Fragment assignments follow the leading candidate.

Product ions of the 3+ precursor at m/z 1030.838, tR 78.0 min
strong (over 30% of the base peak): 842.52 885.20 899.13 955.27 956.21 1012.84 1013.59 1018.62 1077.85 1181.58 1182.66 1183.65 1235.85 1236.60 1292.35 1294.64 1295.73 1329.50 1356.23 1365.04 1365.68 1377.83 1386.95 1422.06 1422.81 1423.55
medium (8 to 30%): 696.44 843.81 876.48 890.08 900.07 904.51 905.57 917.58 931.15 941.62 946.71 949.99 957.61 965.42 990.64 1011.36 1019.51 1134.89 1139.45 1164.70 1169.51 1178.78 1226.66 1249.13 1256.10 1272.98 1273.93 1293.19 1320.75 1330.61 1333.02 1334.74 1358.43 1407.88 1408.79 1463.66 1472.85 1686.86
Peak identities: 842.52 is b_16^2+; 890.08 is b_17-H2O^2+; 899.13 is b_17^2+; 904.51 is y_8; 905.57 is y_24^3+; 946.71 is b_18-H2O^2+; 955.27 is b_18^2+; 1018.62 is y_9; 1019.51 is y_9 iso1; 1077.85 is y_19^2+; 1134.89 is y_20^2+; 1181.58 is y_10; 1182.66 is y_10 iso1; 1226.66 is y_22-H2O^2+ or a_12; 1235.85 is y_22^2+; 1236.60 is b_12-H2O; 1272.98 is b_23^2+; 1292.35 is y_23^2+; 1294.64 is y_11; 1295.73 is y_11 iso1; 1329.50 is b_24^2+; 1365.04 is b_25^2+; 1407.88 is y_12; 1408.79 is y_12 iso1; 1422.06 is y_26^2+ or b_26^2+; 1463.66 is b_27-H2O^2+; 1472.85 is b_27^2+
Rank 1: TFAGMLDSNGFIDKGEIIYNDLELADTK
Confidence in the match: 99%
Mods: none | Formula: C137H212N32O47S | Explained intensity: 50% | Bond coverage: 14 of 27 | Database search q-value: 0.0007 | Protein match: Oligopeptide transport system ATP-binding protein (SAMN02745229_00300, A0A1M5QFY1) | Taxon: Butyrivibrio fibrisolvens | Neutral mass: 3089.492 Da | Order taken from the database: T1-G4, D7-S8, G10-E16, D21-E23, D26-T27

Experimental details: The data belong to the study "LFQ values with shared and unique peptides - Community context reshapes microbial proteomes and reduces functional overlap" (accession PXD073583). Protease used: trypsin. Fragmentation was carried out by CID. Fragment masses are of low resolution, good to about 0.5 m/z.